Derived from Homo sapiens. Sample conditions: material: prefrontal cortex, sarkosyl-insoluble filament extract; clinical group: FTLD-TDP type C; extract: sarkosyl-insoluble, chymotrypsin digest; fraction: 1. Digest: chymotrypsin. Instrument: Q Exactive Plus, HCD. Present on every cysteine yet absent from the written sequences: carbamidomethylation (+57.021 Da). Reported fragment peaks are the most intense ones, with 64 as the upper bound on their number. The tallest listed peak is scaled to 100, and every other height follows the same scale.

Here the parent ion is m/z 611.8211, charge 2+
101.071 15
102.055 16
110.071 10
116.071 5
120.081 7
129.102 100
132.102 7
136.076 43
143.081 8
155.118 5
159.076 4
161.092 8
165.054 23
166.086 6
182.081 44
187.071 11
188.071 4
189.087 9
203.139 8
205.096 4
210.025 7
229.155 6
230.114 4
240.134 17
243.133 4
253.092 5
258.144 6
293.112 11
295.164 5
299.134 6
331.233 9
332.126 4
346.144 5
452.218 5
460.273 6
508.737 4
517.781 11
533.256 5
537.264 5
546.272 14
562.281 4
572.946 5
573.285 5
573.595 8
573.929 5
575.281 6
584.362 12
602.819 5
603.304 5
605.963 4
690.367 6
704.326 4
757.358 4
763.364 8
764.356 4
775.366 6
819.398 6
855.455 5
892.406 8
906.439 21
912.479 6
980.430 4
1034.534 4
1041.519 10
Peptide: STKTDMVEKAL [0.99]
Chemical formula: C51H91N13O19S; Calculated monoisotopic mass: 1221.6275 Da; Precursor mass error: +0.1 ppm; Matched intensity: 20%; Protein match: Unconventional myosin-Id (MYO1D, O94832)
Annotated peaks: 102.055 = imm E, 132.102 = y1, 161.092 = a2, 189.087 = b2, 203.139 = y2, 331.233 = y3, 460.273 = y4, 517.781 = y9 2+, 533.256 = b5, 537.264 = b10-H2O 2+, 546.272 = b10 2+, 602.819 = p-H2O 2+, 603.304 = p-NH3 2+, 763.364 = b7, 892.406 = b8